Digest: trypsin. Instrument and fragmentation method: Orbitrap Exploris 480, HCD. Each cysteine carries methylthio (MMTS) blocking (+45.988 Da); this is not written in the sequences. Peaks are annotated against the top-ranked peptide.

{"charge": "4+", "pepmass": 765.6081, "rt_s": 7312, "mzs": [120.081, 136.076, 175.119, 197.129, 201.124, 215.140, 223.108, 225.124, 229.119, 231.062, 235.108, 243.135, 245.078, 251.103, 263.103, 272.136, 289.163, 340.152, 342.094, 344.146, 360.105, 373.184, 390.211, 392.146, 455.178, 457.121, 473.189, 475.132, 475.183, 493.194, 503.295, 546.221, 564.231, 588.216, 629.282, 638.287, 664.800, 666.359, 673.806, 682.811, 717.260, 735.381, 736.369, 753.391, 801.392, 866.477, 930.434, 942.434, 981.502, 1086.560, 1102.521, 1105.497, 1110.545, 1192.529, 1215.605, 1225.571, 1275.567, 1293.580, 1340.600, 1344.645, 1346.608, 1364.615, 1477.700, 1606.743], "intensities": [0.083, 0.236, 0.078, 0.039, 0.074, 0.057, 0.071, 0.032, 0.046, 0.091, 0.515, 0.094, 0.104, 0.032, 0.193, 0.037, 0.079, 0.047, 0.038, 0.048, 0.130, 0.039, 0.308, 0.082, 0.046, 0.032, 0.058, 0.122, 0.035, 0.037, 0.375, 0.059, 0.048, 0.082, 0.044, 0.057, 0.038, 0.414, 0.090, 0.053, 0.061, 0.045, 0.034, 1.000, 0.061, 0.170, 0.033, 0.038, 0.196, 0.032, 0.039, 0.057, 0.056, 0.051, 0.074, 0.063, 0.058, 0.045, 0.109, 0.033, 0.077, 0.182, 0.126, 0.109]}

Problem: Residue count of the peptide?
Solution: The peptide has 26 residues.

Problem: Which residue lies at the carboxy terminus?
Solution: The residue is arginine (R).

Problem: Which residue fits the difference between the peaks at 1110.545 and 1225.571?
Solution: A difference of 115.026 is observed; it matches aspartate (D), residue mass 115.027.

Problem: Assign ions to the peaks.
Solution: {"y6": 753.391, "a2": 235.108, "y5": 666.359, "y4": 503.295, "y3": 390.211, "imm(Y)": 136.076, "y8": 981.502, "b2": 263.103, "b12": 1364.615, "y7": 866.477, "DDE internal": 360.105, "b13": 1477.700, "DDED internal": 475.132, "y11": 1340.600, "b14": 1606.743, "DE internal": 245.078, "IE internal": 243.135, "DD internal": 231.062, "b12-H2O²⁺": 673.806, "imm(F)": 120.081, "b3": 392.146, "y2": 289.163, "y1": 175.119, "b12-H2O": 1346.608, "IS internal": 201.124, "YS-CO internal": 223.108, "y10": 1225.571, "b5-H2O": 546.221, "b11-H2O": 1275.567, "EIDD internal": 473.189, "b9": 1105.497, "LT internal": 215.140, "b11-H2O²⁺": 638.287, "y9": 1110.545, "b12²⁺": 682.811, "b10": 1192.529, "b5": 564.231, "IDD internal": 344.146, "ID internal": 229.119, "y6-H2O": 735.381, "b11": 1293.580, "y3-NH3": 373.184, "LT-H2O internal": 197.129, "DDE-H2O internal": 342.094, "b8": 942.434, "y2-NH3": 272.136, "b4": 493.194, "b4-H2O": 475.183, "y6-NH3": 736.369, "IE-H2O internal": 225.124, "YS internal": 251.103}

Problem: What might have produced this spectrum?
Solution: DFETAIQHYSTAIEIDDEDISYLTNR [0.99]